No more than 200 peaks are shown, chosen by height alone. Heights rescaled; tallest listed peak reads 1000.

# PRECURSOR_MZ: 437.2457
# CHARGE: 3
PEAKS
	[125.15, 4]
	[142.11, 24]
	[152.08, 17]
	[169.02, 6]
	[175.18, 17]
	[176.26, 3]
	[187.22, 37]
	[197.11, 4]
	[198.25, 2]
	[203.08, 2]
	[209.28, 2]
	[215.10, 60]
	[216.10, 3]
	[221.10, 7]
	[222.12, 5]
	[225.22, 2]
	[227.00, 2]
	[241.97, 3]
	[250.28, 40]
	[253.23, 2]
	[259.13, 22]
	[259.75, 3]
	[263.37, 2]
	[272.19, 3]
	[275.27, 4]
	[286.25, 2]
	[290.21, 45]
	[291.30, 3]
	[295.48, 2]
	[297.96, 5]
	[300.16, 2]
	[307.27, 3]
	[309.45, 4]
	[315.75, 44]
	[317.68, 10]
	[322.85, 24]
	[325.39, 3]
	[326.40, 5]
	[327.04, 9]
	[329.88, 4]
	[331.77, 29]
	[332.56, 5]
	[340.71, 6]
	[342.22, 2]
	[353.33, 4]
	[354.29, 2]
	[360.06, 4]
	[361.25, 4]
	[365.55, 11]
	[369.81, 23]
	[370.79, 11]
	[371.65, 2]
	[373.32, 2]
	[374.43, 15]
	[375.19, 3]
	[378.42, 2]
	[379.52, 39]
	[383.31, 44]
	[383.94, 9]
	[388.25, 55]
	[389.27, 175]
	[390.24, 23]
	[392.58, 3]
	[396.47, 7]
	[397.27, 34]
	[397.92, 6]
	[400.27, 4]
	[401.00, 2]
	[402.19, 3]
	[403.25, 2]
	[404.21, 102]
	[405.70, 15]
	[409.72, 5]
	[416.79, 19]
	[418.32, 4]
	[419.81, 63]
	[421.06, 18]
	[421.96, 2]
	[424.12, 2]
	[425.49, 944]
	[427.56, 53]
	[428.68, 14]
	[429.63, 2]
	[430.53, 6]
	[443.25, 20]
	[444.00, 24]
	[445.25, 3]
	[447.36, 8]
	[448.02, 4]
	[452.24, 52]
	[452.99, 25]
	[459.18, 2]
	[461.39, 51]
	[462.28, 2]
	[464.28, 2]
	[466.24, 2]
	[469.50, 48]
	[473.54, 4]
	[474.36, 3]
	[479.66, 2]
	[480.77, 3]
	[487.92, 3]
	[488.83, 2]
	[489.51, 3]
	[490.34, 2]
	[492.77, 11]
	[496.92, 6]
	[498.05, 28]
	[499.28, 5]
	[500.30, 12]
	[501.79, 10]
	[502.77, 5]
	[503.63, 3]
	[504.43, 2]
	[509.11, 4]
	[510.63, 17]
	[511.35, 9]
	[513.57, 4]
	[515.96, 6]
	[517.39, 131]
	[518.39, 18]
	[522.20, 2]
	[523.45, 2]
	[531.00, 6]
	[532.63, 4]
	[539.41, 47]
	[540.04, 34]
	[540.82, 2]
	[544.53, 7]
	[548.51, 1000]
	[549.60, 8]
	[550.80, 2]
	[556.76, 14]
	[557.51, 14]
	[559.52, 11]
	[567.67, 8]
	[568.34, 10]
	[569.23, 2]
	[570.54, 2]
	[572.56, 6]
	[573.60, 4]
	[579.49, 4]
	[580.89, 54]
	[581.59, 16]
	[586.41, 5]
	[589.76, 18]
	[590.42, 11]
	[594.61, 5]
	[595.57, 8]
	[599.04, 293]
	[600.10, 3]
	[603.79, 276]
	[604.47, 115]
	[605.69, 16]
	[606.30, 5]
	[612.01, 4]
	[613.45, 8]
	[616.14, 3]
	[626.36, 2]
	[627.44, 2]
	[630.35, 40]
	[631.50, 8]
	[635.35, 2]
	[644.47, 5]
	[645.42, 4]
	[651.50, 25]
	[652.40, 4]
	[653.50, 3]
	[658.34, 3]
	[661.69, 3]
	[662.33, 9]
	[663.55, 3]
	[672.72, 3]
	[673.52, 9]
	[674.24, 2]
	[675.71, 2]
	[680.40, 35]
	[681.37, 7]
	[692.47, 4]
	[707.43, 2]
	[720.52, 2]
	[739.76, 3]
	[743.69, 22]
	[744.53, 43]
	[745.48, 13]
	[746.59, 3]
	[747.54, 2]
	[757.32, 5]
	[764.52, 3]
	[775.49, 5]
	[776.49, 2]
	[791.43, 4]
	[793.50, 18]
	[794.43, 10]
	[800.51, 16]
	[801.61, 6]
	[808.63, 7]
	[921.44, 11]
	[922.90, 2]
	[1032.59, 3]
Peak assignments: y2 +DR at 290.21, y3 +V at 389.27, y4 +Q at 517.39, y4^2+ at 259.13, y5 +L at 630.35, y5^2+ at 315.75, y8^2+ +HGL at 469.50, y9^2+ +G at 498.05, y10^2+ +T at 548.51, y11^2+ +T at 599.04, b2 +LT at 215.10, b7 at 680.40, b8^2+ +L at 397.27, b9^2+ +Q at 461.39, y3 M+1 at 390.24, y4 M+1 at 518.39, y5 M+1 at 631.50, b7 M+1 at 681.37
First choice: LTTGHGLLQVDR (prob. 0.99)
Modified residues: none; Molecular formula: C56H96N18O18; Theoretical neutral mass: 1308.7150 Da; Intensity explained: 40%; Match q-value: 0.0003; Neutral mass: 1308.715 Da

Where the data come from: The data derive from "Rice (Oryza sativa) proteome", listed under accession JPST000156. Source species: Oryza sativa. The sample: material: undifferentiated cultured cells; extract: tryptic digest. Proteins were digested with trypsin. Acquisition instrument: LTQ Orbitrap. Fragment m/z values are accurate only to about 0.5.